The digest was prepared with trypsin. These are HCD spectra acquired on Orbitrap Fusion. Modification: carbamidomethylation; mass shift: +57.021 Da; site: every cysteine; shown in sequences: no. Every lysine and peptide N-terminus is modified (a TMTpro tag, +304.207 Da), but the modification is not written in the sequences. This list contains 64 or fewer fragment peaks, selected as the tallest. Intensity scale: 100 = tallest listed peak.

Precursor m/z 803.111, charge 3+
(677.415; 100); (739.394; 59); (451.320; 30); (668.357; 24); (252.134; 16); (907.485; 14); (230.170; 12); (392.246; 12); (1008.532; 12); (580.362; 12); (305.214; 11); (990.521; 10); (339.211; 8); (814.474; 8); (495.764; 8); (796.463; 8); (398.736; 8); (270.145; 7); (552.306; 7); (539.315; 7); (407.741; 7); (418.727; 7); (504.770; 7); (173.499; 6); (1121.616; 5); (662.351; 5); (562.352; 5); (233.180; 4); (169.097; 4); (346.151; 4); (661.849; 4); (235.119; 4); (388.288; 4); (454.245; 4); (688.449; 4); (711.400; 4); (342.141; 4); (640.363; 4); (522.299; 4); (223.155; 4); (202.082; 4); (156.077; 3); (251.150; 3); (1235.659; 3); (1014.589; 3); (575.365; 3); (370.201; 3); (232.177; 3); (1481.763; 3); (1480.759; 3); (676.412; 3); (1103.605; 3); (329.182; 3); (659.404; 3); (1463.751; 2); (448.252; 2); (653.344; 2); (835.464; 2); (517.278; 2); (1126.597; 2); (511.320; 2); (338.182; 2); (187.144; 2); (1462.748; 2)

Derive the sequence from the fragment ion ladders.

In neutral form, the 3+ precursor at m/z 803.111 has a mass of 2406.311 Da.

y ions read from the C-terminal end; the starting point is water plus a proton (19.018):
y1 451.320: +432.302 = K(+304.21)
y2 580.362: +129.042 = E
y3 677.415: +97.053 = P
y4 814.474: +137.059 = H
y6 1014.589: +200.115 = a gap consistent with L/I + S, or T + V
Delta (MH+ - last y): 1392.73 = a gap (residues unknown)

Here is the b series, read from the N-terminus and starting from a proton (1.007):
b1 392.246: +391.239 = S with the terminal +304.21
b2 539.315: +147.069 = F
b3 668.357: +129.042 = E
b4 739.394: +71.037 = A
b6 907.485: +168.091 = a gap consistent with A + P
b7 1008.532: +101.047 = T
b8 1121.616: +113.084 = L/I
b9 1235.659: +114.043 = N
b ion 1480.759: +245.100 = a gap consistent with M + N

b 1235.659 plus y 1014.589 differs from the neutral mass plus two protons by 158.08 = a gap consistent with A + S, or G + T
b 1480.759 plus y 1014.589 differs from the neutral mass plus two protons by 87.02 = S
b 1480.759 plus y 814.474 differs from the neutral mass plus two protons by 113.09 = L/I

What the steps support is SFEA<gap 168.091>TLN<gap 158.08>SLHPEK; they leave the rest open. L is written for L/I.

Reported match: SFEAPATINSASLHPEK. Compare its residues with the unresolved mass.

- PA: calculated 168.090, observed 168.091
- SA: calculated 158.069, observed 158.08
Whole peptide: calculated 2406.304 Da, measured 2406.311.

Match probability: 99%
Marked peaks: 677.415: y3 | 739.394: b4 | 451.320: y1 | 668.357: b3 | 252.134: int. PAT-H2O | 907.485: b6 | 392.246: b1 | 1008.532: b7 | 580.362: y2 | 305.214: cleaved tag | 990.521: b7-H2O | 339.211: y3++ | 814.474: y4 | 796.463: y4-H2O | 398.736: y4-H2O++ | 270.145: int. PAT | 539.315: b2 | 407.741: y4++ | 1121.616: b8 | 562.352: y2-H2O | 169.097: int. AP | 235.119: int. HP | 711.400: a4 | 640.363: a3 | 223.155: int. LH-CO | 202.082: int. NS | 251.150: int. LH | 1235.659: b9 | 1014.589: y6 | 1481.763: b12 isotope | 1480.759: b12 | 1103.605: b8-H2O | 329.182: int. TIN | 659.404: y3-H2O | 1463.751: b12-H2O isotope | 511.320: a2 | 338.182: int. SLH | 1462.748: b12-H2O